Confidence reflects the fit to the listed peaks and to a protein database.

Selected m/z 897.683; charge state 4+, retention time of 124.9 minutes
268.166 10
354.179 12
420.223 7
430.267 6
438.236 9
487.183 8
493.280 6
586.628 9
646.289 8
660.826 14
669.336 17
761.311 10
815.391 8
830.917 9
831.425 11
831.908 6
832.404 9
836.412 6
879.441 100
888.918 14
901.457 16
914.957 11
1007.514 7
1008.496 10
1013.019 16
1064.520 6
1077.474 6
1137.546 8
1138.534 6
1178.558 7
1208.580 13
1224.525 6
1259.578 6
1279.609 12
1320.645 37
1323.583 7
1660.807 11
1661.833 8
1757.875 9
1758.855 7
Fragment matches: int PVA 268.166, int QPQ 354.179, int PPGSV 438.236, int PQPVA 493.280, y16+++ 586.628, y11++ 660.826, int PQQYED 761.311, y15++ 830.917, y15++ M+1 831.425, y16++ 879.441, y17++ 914.957, y8 1007.514, y19++ 1013.019, y11 1320.645, y15 1660.807, y16 1757.875
Suggested sequence: NQPQQYEDFSTPQPVAPPGSVPTDEEFAEVRK
Reliability: uncertain
Neutral mass: 3586.703 Da
Probably co-isolated: VDDWAAETATWTAETK, 2+, precursor 897.91. Ions: y7 836.412, y9 1008.496, y10 1137.546, y11 1208.580

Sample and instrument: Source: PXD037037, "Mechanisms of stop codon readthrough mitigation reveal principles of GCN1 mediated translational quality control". Species listed for the study: Caenorhabditis elegans and Homo sapiens. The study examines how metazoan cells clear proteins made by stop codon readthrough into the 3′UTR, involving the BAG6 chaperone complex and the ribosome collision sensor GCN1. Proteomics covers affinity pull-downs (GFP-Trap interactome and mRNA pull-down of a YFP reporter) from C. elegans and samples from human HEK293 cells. Protease used: trypsin. Instrument and fragmentation method: Q Exactive HF, HCD.